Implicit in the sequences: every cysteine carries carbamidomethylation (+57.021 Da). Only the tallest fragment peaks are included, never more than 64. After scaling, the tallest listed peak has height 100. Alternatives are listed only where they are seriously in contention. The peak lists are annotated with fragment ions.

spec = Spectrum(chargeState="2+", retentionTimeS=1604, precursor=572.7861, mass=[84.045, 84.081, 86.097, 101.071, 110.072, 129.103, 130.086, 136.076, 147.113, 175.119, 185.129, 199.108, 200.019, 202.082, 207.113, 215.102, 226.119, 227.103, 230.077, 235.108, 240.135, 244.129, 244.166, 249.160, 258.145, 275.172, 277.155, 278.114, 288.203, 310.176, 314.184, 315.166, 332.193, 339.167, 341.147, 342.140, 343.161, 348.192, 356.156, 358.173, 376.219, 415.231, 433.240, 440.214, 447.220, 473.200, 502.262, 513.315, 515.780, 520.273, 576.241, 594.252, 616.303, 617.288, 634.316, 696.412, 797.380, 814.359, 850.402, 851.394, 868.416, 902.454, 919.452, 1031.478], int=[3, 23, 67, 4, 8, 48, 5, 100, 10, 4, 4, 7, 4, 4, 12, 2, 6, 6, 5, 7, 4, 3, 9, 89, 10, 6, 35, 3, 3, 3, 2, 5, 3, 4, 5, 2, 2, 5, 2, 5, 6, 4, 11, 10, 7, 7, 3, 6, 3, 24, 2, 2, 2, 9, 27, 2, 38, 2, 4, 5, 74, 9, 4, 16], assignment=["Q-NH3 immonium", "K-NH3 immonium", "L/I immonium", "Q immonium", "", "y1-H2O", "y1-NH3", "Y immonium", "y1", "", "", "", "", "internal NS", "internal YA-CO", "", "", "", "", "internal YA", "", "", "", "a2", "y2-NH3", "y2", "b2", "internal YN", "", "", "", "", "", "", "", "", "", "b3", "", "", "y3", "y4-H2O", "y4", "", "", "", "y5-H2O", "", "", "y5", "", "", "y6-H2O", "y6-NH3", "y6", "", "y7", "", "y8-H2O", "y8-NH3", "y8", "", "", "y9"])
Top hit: LYAYNSGTQK
Est. probability: 99%
Elemental formula: C51H77N13O17; Calculated mass: 1143.5560 Da; Matched intensity: 81%; Backbone bonds with an ion: 9 of 9

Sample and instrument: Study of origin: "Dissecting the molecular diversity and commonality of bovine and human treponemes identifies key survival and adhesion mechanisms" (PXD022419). Sample details: organism: Treponema phagedenis; material: cell pellet. Digestion of the proteins employed trypsin. Instrument used: Q Exactive.